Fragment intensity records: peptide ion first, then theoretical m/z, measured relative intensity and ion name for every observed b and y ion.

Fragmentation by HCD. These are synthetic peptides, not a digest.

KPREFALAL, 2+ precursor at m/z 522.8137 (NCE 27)
132.102 [17] [y1],
203.139 [30] [y2],
316.223 [2] [y3],
365.206 [8] [b6^2],
421.748 [55] [b7^2],
457.266 [100] [b8^2],
658.367 [2] [b5],
729.404 [19] [b6],
819.472 [1] [y7],
842.488 [46] [b7],
913.525 [22] [b8],
916.525 [12] [y8]

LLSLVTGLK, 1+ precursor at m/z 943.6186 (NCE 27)
147.113 [2] [y1],
227.175 [9] [b2],
260.197 [3] [y2],
314.207 [22] [b3],
317.218 [38] [y3],
418.266 [100] [y4],
427.292 [23] [b4],
517.334 [60] [y5],
526.360 [23] [b5],
627.408 [16] [b6],
630.419 [19] [y6],
684.429 [44] [b7],
717.451 [46] [y7],
797.513 [28] [b8],
830.535 [7] [y8]

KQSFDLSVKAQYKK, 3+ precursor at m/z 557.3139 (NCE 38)
147.113 [89] [y1],
257.161 [22] [b2],
275.208 [44] [y2],
344.193 [11] [b3],
383.235 [22] [y6^2],
432.769 [11] [y7^2],
438.271 [39] [y3],
476.285 [17] [y8^2],
491.261 [44] [b4],
532.827 [28] [y9^2],
566.330 [22] [y4],
590.340 [17] [y10^2],
606.288 [56] [b5],
637.367 [100] [y5],
663.874 [11] [y11^2],
698.367 [6] [b12^2],
707.390 [28] [y12^2],
719.372 [17] [b6],
762.414 [11] [b13^2],
765.462 [78] [y6],
806.404 [22] [b7],
864.530 [28] [y7],
905.473 [17] [b8],
951.562 [44] [y8],
1064.646 [11] [y9],
1179.673 [11] [y10]

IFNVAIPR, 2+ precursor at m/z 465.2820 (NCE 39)
175.119 [19] [y1],
261.160 [26] [b2],
272.172 [47] [y2],
375.203 [11] [b3],
385.256 [17] [y3],
456.293 [70] [y4],
555.361 [35] [y5],
669.404 [100] [y6],
816.473 [35] [y7]

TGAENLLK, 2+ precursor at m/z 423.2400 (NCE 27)
147.113 [15] [y1],
159.076 [44] [b2],
230.114 [8] [b3],
260.197 [10] [y2],
344.205 [3] [y6^2],
359.156 [1] [b4],
372.716 [3] [y7^2],
373.281 [4] [y3],
473.199 [1] [b5],
487.324 [15] [y4],
586.283 [4] [b6],
616.366 [34] [y5],
687.404 [69] [y6],
699.367 [1] [b7],
744.425 [100] [y7]

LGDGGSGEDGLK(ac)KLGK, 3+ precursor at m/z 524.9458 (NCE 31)
147.113 [3] [y1],
171.113 [14] [b2],
204.134 [13] [y2],
286.140 [5] [b3],
317.218 [9] [y3],
393.266 [4] [y7^2],
445.313 [10] [y4],
450.779 [3] [y8^2],
515.301 [2] [y9^2],
543.811 [11] [y10^2],
587.327 [12] [y11^2],
615.419 [9] [y5],
615.838 [13] [y12^2],
644.349 [45] [y13^2],
673.279 [1] [b8],
701.862 [39] [y14^2],
728.503 [2] [y6],
730.373 [100] [y15^2],
785.524 [15] [y7],
788.306 [1] [b9],
845.327 [1] [b10],
900.551 [12] [y8],
1029.594 [3] [y9],
1086.615 [8] [y10],
1173.647 [2] [y11],
1256.612 [4] [b13]

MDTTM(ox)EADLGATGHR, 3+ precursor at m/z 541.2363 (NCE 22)
175.119 [2] [y1],
235.627 [4] [y4^2],
247.075 [27] [b2],
271.146 [4] [y5^2],
299.656 [9] [y6^2],
348.122 [5] [b3],
356.198 [10] [y7^2],
369.199 [8] [y3],
449.230 [2] [y9^2],
470.247 [16] [y4],
513.752 [7] [y10^2],
587.269 [18] [y11^2],
596.205 [2] [b5],
598.306 [29] [y6],
637.793 [26] [y12^2],
688.317 [97] [y13^2],
711.390 [6] [y7],
725.248 [2] [b6],
745.831 [100] [y14^2],
826.417 [7] [y8],
897.454 [2] [y9],
911.312 [19] [b8],
1024.396 [1] [b9],
1081.418 [2] [b10]

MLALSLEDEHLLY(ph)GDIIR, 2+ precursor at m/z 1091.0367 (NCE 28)
175.119 [15] [y1],
245.132 [16] [b2],
288.203 [15] [y2],
316.169 [70] [b3],
401.287 [20] [y3],
573.336 [20] [y5],
816.365 [21] [y6],
833.383 [51] [b14^2],
876.914 [73] [y14^2],
929.449 [56] [y7],
933.456 [45] [y15^2],
968.974 [100] [y16^2],
1042.533 [75] [y8],
1139.540 [24] [b10],
1179.592 [60] [y9],
1252.624 [41] [b11],
1308.635 [42] [y10],
1365.708 [17] [b12],
1423.662 [16] [y11],
1665.788 [19] [y13],
1752.820 [20] [y14]

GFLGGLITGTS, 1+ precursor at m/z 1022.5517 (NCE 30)
205.097 [5] [b2],
207.098 [4] [y2],
318.181 [13] [b3],
365.167 [9] [y4],
375.203 [12] [b4],
432.224 [54] [b5],
478.251 [13] [y5],
545.308 [100] [b6],
658.392 [16] [b7],
759.440 [9] [b8]